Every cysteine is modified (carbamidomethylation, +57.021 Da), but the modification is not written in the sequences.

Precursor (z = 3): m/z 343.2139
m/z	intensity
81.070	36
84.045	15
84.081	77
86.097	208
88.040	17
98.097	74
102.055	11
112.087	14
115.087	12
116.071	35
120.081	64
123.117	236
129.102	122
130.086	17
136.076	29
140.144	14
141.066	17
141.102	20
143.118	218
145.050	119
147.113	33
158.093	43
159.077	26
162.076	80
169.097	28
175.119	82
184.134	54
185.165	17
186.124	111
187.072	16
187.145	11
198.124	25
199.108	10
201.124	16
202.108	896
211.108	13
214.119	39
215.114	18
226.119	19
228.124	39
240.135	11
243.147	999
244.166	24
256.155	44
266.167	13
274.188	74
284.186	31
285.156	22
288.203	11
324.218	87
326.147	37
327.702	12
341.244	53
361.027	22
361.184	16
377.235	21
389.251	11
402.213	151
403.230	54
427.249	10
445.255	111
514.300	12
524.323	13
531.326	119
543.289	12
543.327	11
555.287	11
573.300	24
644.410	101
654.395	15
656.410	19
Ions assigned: no ion series assigned
Call: no confident match

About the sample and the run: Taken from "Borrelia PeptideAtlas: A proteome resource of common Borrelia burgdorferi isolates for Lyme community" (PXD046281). The sample derives from Borreliella burgdorferi. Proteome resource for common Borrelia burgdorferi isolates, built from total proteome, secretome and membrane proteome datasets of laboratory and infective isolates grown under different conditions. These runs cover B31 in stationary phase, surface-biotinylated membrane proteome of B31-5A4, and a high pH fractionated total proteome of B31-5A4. Conditions of this sample: run type: fraction series; strain: B31-5A4; extract: total proteome, high pH reversed-phase fractionation; fraction: fraction 4.